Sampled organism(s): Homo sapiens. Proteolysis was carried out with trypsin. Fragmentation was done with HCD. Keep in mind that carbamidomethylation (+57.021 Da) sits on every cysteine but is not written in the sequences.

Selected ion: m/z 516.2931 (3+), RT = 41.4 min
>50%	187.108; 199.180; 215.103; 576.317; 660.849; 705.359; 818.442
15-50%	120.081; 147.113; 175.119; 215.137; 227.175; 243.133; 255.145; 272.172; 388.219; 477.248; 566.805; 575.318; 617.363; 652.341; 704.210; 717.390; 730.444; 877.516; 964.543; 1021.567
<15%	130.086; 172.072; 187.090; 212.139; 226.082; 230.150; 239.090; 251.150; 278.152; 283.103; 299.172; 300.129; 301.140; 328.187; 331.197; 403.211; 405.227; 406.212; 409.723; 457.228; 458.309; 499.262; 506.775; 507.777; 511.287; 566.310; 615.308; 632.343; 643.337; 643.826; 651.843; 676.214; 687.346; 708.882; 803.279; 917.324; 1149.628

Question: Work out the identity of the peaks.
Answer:
147.113 y1
331.197 y3
388.219 y4
617.363 y6
730.444 y7
877.516 y8
964.543 y9
1021.567 y10
511.287 y10(2+)
1149.628 y11
575.318 y11(2+)
632.343 y12(2+)
660.849 y13(2+)
717.390 y14(2+)
227.175 b2
130.086 y1-NH3
566.310 y11-H2O(2+)
566.805 y11-NH3(2+)
651.843 y13-H2O(2+)
708.882 y14-NH3(2+)
652.341 b7-H2O
199.180 a2
172.072 internal GN
212.139 internal TK-H2O
215.137 internal LT
230.150 internal TK
300.129 internal GNQ
120.081 imm. F

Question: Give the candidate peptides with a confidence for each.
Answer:
1. ILGNQGSFLTKGPSK 0.99

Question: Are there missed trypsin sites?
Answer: Missed after K11; count 1.

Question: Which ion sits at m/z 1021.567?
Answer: The ion at m/z 1021.567 is y10, corresponding to the last 10 residues (GSFLTKGPSK), charge 1+.